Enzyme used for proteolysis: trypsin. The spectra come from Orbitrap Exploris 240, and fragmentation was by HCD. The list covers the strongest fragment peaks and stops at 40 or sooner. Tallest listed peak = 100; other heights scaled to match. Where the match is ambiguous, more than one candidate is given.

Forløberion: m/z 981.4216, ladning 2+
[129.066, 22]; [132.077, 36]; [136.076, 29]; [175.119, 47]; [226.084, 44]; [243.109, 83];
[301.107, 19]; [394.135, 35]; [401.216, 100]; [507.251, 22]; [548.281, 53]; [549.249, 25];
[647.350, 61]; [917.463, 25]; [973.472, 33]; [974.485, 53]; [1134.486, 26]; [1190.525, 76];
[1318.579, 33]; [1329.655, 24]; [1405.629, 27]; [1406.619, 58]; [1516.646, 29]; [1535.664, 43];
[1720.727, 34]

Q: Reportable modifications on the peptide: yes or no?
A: Yes. On the peptide: carbamidomethylation on C10.

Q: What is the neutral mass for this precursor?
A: In daltons, 1960.829, from (m/z − 1.00728) × 2.

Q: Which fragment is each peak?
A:
m/z 175.119: y1
m/z 401.216: y3
m/z 548.281: y4
m/z 647.350: y5
m/z 973.472: y9
m/z 1190.525: y11
m/z 1318.579: y13
m/z 1405.629: y14
m/z 243.109: b2
m/z 1516.646: y15-H2O
m/z 226.084: b2-NH3
m/z 129.066: int. GA

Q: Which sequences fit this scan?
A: NQGQESGAGC(+57.02)GPGDVFPER
Certainty: 99%
Could also be: n/a

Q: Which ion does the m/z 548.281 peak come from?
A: Assignment for m/z 548.281: y4, i.e. the last 4 residues (FPER), charge 1+.

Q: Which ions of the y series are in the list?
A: y1, y3, y4, y5, y9, y11, y13 and y14.